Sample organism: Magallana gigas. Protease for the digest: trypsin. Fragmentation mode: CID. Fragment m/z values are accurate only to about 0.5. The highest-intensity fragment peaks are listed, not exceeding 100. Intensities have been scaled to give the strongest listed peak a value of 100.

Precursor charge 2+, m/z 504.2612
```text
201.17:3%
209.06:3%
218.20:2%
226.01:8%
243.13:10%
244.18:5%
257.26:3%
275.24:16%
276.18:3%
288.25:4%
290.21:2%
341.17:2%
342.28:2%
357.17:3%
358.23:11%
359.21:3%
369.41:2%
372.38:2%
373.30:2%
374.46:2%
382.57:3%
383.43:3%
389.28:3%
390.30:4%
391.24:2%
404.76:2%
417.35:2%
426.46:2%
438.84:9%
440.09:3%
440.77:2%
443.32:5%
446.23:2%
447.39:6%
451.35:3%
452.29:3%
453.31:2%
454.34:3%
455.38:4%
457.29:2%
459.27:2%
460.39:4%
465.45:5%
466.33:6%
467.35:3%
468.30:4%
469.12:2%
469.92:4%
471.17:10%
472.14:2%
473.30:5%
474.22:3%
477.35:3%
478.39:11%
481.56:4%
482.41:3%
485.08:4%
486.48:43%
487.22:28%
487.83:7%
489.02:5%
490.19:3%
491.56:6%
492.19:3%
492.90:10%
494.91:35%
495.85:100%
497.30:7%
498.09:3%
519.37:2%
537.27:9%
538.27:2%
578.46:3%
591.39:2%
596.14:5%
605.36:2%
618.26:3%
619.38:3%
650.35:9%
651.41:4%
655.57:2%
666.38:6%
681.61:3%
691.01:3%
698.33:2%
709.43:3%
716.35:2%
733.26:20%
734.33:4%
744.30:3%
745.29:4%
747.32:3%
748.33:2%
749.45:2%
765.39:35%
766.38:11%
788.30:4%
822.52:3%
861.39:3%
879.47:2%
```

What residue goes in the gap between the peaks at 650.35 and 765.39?
Difference 115.04, in line with aspartate (D) (residue mass 115.03).

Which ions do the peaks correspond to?
mz,ion
275.24,y2
390.30,y3
537.27,y4
650.35,y5
765.39,y6
243.13,b2
358.23,b3
471.17,b4
618.26,b5
733.26,b6
861.39,b7
226.01,b2-NH3
341.17,b3-NH3
494.91,prec-H2O(2+)
359.21,b3+i
472.14,b4+i
538.27,y4+i
651.41,y5+i
734.33,b6+i
766.38,y6+i

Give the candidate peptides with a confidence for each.
NQDIFDKK
How sure: 99%

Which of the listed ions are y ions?
y2, y3, y4, y5 and y6.

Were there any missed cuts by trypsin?
The number of missed sites is 1: after K7.

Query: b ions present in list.
b2, b3, b4, b5, b6 and b7.

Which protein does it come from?
Zinc transporter 2 (A0A8W8NE17), residues 36 to 43.